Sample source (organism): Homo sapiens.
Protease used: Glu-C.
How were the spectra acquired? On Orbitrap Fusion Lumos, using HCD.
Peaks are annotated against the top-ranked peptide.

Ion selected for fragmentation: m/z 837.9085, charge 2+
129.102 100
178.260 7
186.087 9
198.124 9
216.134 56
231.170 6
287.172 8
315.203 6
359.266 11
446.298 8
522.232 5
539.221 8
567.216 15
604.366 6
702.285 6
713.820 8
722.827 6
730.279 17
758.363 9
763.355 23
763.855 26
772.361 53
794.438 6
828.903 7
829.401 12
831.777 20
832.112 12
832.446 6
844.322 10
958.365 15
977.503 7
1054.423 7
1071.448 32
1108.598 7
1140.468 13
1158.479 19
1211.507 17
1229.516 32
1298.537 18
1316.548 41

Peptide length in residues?
The peptide is 15 residues long.

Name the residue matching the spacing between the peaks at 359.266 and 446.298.
Observed difference: 87.032. Matching residue: serine (S). Residue mass: 87.032.

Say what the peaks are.
y2+ +VL (231.17) | y3+ +K (359.27) | y4+ +S (446.30) | y6+ +SA (604.37) | y10+ (1108.60) | b2+ +GQ (186.09) | b5+ +EDH (567.22) | b6+ +Y (730.28) | b7+ +N (844.32) | b8+ +N (958.37) | b9+ +L (1071.45) | b10+ +S (1158.48) | b11+ +A (1229.52) | b12+ +S (1316.55) | b13++ +K (722.83) | b14++ +V (772.36) | b9-NH3+ (1054.42) | b10-H2O+ (1140.47) | b11-H2O+ (1211.51) | b12-H2O+ (1298.54) | b13-H2O++ (713.82) | b14-H2O++ (763.36) | a5+ (539.22) | a6+ (702.29) | precursor-H2O++ (828.90) | precursor-NH3++ (829.40) | int SK-H2O (198.12) | int SK (216.13) | int ASK (287.17) | int SKV (315.20) | b14-H2O++ isotope (763.86)

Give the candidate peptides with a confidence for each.
GQEDHYNNLSASKVL [0.99]